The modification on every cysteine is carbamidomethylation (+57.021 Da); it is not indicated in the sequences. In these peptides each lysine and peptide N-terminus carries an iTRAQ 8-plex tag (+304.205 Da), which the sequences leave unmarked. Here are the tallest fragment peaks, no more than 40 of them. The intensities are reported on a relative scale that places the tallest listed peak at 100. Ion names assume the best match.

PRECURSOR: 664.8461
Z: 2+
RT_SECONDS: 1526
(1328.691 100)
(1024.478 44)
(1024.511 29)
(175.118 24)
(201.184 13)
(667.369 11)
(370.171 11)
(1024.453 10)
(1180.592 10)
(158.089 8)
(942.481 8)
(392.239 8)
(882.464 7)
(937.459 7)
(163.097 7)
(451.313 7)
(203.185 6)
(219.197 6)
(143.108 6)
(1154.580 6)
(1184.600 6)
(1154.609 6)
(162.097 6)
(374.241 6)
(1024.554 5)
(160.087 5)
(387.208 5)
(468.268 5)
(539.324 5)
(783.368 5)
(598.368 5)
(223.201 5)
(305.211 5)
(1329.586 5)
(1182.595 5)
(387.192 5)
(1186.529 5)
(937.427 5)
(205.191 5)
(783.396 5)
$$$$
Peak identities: [(175.12, "y1+"), (387.19, "y3+"), (937.46, "y7+"), (392.24, "b1+"), (539.32, "b2+"), (667.37, "b3+"), (942.48, "b5+"), (1154.58, "b7+"), (370.17, "y3-NH3+"), (1328.69, "precursor+"), (305.21, "tag ion")]
Hits: {"SFQFQPDR": "98%"}
PTMs: only the fixed ones | Chemical formula: C53[13C]7H89N16[15N]O17 | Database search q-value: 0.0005 | Protein: Scavenger receptor class B member 1 (SCARB1, A0ABI7XZ09) | Measured neutral mass: 1327.678 Da | Residues whose order the peaks leave open: F4-Q5, P6-D7

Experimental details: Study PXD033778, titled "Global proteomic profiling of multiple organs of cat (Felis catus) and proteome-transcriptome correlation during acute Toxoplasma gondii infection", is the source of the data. The biological material was derived from Felis catus. Experimental condition: time: 7 days post-infection. enzyme=trypsin. The experiment used TripleTOF 5600 as its mass spectrometer.